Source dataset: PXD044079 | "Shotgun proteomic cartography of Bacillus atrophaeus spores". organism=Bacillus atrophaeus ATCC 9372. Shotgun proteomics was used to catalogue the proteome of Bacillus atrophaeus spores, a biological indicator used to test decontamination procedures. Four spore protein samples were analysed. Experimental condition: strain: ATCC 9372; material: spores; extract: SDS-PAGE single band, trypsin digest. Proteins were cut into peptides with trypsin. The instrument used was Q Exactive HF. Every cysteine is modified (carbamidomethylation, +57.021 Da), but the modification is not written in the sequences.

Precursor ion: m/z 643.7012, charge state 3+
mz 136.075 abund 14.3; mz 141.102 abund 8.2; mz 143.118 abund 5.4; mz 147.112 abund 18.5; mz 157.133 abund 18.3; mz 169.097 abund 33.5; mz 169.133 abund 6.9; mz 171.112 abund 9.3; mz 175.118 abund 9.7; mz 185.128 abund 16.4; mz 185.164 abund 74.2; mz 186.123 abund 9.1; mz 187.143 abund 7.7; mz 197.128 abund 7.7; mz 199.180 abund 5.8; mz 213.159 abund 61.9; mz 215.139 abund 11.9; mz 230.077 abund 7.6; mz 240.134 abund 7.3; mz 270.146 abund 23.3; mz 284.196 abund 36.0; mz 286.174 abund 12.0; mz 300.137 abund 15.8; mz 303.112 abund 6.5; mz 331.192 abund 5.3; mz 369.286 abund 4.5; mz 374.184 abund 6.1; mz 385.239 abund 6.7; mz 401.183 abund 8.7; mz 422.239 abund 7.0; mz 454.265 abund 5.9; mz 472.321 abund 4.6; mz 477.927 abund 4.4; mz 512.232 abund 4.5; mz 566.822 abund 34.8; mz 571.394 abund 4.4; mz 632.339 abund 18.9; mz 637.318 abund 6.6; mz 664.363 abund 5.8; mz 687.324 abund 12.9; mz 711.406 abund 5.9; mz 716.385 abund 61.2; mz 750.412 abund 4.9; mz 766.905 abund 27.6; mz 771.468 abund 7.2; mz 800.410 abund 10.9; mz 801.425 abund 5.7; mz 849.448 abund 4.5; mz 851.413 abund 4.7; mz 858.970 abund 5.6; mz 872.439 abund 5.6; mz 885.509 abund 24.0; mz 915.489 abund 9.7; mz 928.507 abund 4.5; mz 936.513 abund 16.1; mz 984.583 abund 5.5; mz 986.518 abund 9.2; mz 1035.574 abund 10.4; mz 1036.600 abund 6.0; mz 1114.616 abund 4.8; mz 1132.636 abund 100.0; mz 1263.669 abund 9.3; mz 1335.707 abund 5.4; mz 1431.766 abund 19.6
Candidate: IVAITPAMPVGSKLEGFAK (0.99)
PTMs: none; Formula: C89H149N21O24S; Precursor mass error: +0.7 ppm; Intensity explained: 74%; Bonds covered: 11 of 18; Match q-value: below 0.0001; Protein: 1-deoxy-D-xylulose-5-phosphate synthase (dxs, A0ABM5LYT8); Residues: 336-354; Protein's organism: Bacillus atrophaeus; Neutral mass: 1928.082 Da; Order taken from the database: I1-V2, P6-A7, G11-K13, L14-E15, G16-A18
Peak annotations: 141.102 internal PA-CO; 143.118 internal VA-CO; 147.112 y1; 157.133 internal AI-CO; 169.097 internal PA; 169.133 internal PV-CO; 171.112 internal VA; 185.128 internal AI; 185.164 a2; 187.143 internal IT-CO; 197.128 internal PV; 213.159 b2; 215.139 internal IT; 270.146 internal TPA; 284.196 b3; 286.174 internal AIT; 300.137 internal PAM; 401.183 internal TPAM; 422.239 y4; 566.822 y11^2; 632.339 y12^2; 664.363 y6; 716.385 y14^2; 766.905 y15^2; 858.970 y17^2; 936.513 y9; 1035.574 y10; 1114.616 y11-H2O; 1132.636 y11; 1263.669 y12; 1431.766 y14
Likely also present: GMNVNEAVALIR (2+), giving 175.118 y1; 303.112 b3; 472.321 y4; 571.394 y5; 771.468 y7; 885.509 y8; 984.583 y9